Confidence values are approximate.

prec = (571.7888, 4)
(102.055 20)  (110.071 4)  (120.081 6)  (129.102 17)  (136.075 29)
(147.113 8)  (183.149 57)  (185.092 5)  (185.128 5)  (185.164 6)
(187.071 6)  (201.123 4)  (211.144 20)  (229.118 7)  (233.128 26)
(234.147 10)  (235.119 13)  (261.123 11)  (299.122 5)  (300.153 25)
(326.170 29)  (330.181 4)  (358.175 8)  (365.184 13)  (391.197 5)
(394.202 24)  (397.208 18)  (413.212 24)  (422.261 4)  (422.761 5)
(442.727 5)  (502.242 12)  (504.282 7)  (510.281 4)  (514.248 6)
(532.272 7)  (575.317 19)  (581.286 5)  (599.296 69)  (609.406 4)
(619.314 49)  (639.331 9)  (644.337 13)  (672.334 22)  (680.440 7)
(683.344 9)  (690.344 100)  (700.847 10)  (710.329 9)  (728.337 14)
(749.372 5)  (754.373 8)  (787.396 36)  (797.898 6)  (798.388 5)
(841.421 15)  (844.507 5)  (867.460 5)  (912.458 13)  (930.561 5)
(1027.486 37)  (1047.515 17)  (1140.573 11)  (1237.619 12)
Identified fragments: imm E at 102.055; imm H at 110.071; imm F at 120.081; y1-18 at 129.102; imm Y at 136.075; y1 at 147.113; int PL-28 at 183.149; int LA at 185.128; int AD at 187.071; int DL-28 at 201.123; int PL at 211.144; int DL at 229.118; int PY-28 at 233.128; y2 at 234.147; int PH at 235.119; int PY at 261.123; y5^2 at 300.153; int PLD at 326.170; int PPY at 358.175; y3 at 365.184; b3 at 391.197; b7^2 at 394.202; int LADP at 397.208; y11^3 at 413.212; b8^2 at 442.727; y4 at 502.242; b4 at 504.282; y9^2 at 514.248; y14^3 at 532.272; b5 at 575.317; y5-18 at 581.286; y5 at 599.296; y11^2 at 619.314; int PLDALE at 639.331; b6-18 at 672.334; b6 at 690.344; y12^2 at 700.847; y6-18 at 710.329; y6 at 728.337; y13^2 at 749.372; b7 at 787.396; y14^2 at 797.898; y7 at 841.421; y8 at 912.458; y9 at 1027.486; b9 at 1047.515; y10 at 1140.573; y11 at 1237.619
Assignment: KFDLADPPYPLDALEPHMSK
Confidence: very strong, 99%
Modified residues: none | Monoisotopic mass: 2283.1246 Da | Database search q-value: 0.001 | Measured neutral mass: 2283.126 Da | Cleavage: one end was not made by the enzyme | Order taken from the database: K1-D3

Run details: The sample is from Marchantia polymorpha. Sample conditions: run type: fraction series; material: thallus with rhizoids; pooled conditions: Tak-1, Tak-2, Mpfer-1, Mpmri-1; extract: strong cation exchange fractionation; fraction: SCX fraction 8. Proteins were cut into peptides with trypsin. Acquired on Q Exactive Plus with HCD.